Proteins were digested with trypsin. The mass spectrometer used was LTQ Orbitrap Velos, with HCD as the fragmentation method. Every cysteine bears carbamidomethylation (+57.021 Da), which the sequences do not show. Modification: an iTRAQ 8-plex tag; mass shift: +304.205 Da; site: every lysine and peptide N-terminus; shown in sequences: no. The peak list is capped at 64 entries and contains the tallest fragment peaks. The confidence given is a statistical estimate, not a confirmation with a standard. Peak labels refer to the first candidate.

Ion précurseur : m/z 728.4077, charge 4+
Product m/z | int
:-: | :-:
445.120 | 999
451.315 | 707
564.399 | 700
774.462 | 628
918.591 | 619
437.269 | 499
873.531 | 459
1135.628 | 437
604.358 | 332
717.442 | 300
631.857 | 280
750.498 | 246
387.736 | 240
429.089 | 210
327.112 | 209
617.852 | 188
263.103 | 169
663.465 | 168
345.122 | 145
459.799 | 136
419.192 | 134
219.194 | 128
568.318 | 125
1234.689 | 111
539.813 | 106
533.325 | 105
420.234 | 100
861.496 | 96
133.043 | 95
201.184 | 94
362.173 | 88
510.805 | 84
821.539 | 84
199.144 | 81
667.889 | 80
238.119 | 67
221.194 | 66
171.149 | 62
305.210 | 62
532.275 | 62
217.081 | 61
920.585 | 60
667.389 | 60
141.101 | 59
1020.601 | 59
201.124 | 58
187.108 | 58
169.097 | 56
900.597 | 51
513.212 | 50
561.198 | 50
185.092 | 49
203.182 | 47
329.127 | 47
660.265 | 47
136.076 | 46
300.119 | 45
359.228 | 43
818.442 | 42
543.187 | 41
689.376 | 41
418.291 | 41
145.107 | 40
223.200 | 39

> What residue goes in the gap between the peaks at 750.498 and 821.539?
Gap 71.041: alanine (A), residue mass 71.037.

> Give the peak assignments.
mz,ion
451.315,y_1 +K
564.399,y_2 +L
663.465,y_3 +V
750.498,y_4 +S
821.539,y_5 +A
918.591,y_6 +P
459.799,y_6++
539.813,y_7++ +C
631.857,y_9++ +PS
689.376,y_10++ +D
420.234,b_1 +D
533.325,b_2 +I
604.358,b_3 +A
717.442,b_4 +L
774.462,b_5 +G
873.531,b_6 +V
1020.601,b_7 +F
1135.628,b_8 +D
1234.689,b_9 +V
141.101,PA-CO internal
169.097,PA internal
171.149,VV-CO internal
185.092,PS internal
187.108,SV internal
199.144,VV internal
201.124,VT internal
217.081,TD internal
263.103,FD internal
300.119,DPS internal
327.112,PSC-H2O internal
329.127,CPA internal
345.122,PSC internal
362.173,VFD internal
419.192,GVFD internal
513.212,PSCPA internal
133.043,Imm-C(cam)
305.210,intact tag

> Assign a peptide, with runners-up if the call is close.
DIALGVFDVVVTDPSCPASVLK [confident, 99%]

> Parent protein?
TP53-binding protein 1 (Tp53bp1, F1M842, Rattus norvegicus), residues 1911 to 1932.

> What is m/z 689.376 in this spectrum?
The ion y_10++ gives the peak at m/z 689.376; it corresponds to the last 10 residues (DPSCPASVLK), charge 2+.